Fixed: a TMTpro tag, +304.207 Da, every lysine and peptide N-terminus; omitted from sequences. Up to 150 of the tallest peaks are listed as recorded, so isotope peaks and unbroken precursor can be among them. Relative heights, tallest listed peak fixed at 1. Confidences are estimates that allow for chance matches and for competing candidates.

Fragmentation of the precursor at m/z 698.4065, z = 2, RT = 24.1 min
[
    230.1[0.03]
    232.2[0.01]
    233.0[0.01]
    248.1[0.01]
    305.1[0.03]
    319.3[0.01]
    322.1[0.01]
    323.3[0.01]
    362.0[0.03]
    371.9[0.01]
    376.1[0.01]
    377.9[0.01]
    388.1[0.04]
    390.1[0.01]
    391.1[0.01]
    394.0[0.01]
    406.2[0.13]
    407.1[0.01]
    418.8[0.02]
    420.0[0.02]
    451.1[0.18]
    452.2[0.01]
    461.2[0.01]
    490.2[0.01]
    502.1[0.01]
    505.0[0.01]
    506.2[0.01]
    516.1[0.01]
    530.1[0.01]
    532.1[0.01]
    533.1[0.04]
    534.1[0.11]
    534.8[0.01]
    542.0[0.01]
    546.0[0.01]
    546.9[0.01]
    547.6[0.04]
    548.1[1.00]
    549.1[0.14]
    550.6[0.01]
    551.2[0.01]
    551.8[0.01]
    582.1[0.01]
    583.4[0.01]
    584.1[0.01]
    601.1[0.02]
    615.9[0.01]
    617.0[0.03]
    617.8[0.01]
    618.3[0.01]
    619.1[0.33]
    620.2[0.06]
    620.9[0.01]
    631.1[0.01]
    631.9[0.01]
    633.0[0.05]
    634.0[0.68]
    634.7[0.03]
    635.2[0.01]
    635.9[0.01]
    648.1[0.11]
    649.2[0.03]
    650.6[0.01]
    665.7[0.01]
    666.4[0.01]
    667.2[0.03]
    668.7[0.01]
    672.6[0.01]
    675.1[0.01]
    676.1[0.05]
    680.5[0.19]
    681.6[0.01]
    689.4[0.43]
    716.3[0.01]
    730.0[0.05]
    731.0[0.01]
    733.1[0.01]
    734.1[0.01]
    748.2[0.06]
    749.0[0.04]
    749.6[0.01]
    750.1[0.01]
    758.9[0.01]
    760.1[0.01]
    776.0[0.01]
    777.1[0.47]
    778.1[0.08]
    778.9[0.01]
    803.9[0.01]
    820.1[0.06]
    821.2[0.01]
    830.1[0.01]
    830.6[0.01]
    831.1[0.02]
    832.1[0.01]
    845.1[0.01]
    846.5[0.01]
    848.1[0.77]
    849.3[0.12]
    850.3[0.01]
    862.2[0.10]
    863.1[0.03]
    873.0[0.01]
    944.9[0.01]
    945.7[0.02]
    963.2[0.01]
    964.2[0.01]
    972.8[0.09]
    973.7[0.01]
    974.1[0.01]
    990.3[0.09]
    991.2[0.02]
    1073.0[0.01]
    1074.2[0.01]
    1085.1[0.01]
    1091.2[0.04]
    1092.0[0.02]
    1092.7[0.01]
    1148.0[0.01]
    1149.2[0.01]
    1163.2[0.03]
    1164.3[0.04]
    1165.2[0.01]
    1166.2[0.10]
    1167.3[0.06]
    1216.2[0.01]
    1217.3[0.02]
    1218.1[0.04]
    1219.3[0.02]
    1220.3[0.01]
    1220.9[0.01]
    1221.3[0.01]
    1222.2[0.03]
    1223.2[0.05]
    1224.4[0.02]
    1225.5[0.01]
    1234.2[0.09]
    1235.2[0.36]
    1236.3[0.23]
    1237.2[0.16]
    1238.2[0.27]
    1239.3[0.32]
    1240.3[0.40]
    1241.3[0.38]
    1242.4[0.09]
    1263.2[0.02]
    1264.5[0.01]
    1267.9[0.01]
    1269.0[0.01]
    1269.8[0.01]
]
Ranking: {"TQNEAPK": 0.99}
Modified residues: only the fixed ones
Molecular formula: C48[13C]14H104N12[15N]4O19
Calculated monoisotopic mass: 1394.8015 Da
Explained intensity: 44%
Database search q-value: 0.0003
Precursor neutral mass: 1394.798 Da
Order not shown by the fragments: none
Peak annotations: 548.1 = y2, 848.1 = b5, 777.1 = b4, 689.4 = parent-H2O++, 619.1 = y3, 451.1 = y1, 549.1 = y2 isotope, 406.2 = b1, 648.1 = b3, 534.1 = b2, 862.2 = y5, 990.3 = y6, 778.1 = b4 isotope, 748.2 = y4, 649.2 = b3 isotope, 863.1 = y5 isotope, 601.1 = y3-H2O, 991.2 = y6 isotope, 407.1 = b1 isotope, 452.2 = y1 isotope

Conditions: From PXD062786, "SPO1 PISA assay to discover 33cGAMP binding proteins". The sample derives from Bacillus phage SPO1. The sample: material: phage-infected cell lysate; extract: soluble protein after heat treatment (PISA); multiplexed conditions: buffer control, 3′3′-cGAMP 200 µM, 3′3′-cGG 200 µM; heat gradient 48–58 °C. Peptides were generated by digestion with trypsin. Acquisition: CID on Orbitrap Eclipse. Fragments were measured at unit resolution, so match them within 0.5 m/z.